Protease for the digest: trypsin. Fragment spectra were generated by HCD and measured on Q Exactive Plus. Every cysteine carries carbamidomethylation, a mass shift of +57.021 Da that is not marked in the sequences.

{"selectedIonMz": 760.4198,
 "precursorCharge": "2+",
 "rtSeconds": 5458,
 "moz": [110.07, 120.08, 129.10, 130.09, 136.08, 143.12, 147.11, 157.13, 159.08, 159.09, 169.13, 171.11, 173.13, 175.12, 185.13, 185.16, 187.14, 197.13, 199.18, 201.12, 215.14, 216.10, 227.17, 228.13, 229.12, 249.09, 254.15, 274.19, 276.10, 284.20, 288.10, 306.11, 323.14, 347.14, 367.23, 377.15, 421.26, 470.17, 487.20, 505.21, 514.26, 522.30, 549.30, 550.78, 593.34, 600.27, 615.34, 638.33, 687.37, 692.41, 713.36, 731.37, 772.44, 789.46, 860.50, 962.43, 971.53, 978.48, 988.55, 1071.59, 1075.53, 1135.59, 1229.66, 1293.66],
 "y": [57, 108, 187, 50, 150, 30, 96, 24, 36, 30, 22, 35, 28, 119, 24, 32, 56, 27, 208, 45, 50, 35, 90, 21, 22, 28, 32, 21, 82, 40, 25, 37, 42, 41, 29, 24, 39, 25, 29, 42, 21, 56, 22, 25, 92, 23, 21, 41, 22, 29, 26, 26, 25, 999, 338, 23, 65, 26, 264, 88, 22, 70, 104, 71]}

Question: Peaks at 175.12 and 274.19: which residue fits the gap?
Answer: Subtraction gives 99.07, which matches the residue mass of valine (V) (99.07).

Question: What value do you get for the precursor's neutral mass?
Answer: 1518.825 Da, the result of (m/z minus 1.00728) times 2.

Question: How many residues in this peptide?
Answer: It has 14 residues.

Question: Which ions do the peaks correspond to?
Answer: 175.12 (y1 +R), 274.19 (y2 +V), 421.26 (y3 +F), 522.30 (y4 +T), 593.34 (y5 +A), 692.41 (y6 +V), 789.46 (y7 +P), 860.50 (y8 +A), 988.55 (y9 +Q), 1135.59 (y10 +M[Oxidation]), 1293.66 (y12 +GT), 227.17 (b2 +LL), 284.20 (b3 +G), 731.37 (b7), 772.44 (y7-NH3), 971.53 (y9-NH3), 1071.59 (y10-CH4SO), 1229.66 (y12-CH4SO), 638.33 (y12-H2O^2), 367.23 (b4-H2O), 514.26 (b5-H2O), 713.36 (b7-H2O), 199.18 (a2), 143.12 (internal-LG-CO), 159.08 (internal-GT), 169.13 (internal-PV-CO), 171.11 (internal-LG), 197.13 (internal-PV), 249.09 (internal-TM[Oxidation]), 276.10 (internal-M[Oxidation]Q), 288.10 (internal-GTM[Oxidation]-H2O), 306.11 (internal-GTM[Oxidation]), 347.14 (internal-M[Oxidation]QA), 377.15 (internal-TM[Oxidation]Q), 120.08 (imm(F))

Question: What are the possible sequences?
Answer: LLGTM[Oxidation]QAPVATFVR
Est. probability: 0.99

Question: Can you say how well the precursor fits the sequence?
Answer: m/z (calc) = 760.4187; error = +1.5 ppm.